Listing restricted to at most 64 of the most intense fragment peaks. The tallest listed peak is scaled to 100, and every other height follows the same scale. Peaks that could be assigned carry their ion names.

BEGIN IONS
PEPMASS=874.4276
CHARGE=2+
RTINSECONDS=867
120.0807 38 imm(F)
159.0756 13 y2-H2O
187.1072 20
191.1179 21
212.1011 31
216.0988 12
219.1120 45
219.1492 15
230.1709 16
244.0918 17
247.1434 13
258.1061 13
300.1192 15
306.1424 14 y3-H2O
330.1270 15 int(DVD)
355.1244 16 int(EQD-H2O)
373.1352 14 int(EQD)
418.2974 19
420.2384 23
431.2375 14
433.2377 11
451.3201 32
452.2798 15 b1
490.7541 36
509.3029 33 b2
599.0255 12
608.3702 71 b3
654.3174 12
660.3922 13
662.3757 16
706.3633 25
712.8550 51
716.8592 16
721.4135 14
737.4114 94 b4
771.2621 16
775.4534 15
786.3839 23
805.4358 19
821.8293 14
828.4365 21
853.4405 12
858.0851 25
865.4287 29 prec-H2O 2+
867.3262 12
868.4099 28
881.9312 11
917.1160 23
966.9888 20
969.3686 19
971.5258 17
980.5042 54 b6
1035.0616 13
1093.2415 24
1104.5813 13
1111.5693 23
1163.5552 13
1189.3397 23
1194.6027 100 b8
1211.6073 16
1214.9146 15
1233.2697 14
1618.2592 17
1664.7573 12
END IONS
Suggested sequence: [+304.2071]-FGVEQDVDMVFAS
How sure: almost certain
Modifications: a TMTpro tag on the N-terminus; Formula: C72[13C]7H119N15[15N]2O25S; Monoisotopic mass: 1746.8459 Da; Precursor error: -3.0 ppm; Share of listed intensity explained: 34%; Bonds covered: 6 of 12; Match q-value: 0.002; Protein: Pyruvate kinase PKM (PKM, P14618); Position in protein: 231-243; Protein's organism: Homo sapiens; Measured neutral mass: 1746.841 Da; Residues the ladder does not order: Q5-D6, V7-D8, M9-S13

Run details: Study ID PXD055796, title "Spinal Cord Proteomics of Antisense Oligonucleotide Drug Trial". The origin of the sample is Homo sapiens. The sample: run type: fraction series; material: spinal cord tissue; extract: high-pH reversed-phase peptide fraction; fraction: 62. The peptides result from digestion with trypsin. The peptide ions were fragmented by HCD; the mass spectrometer was Orbitrap Astral.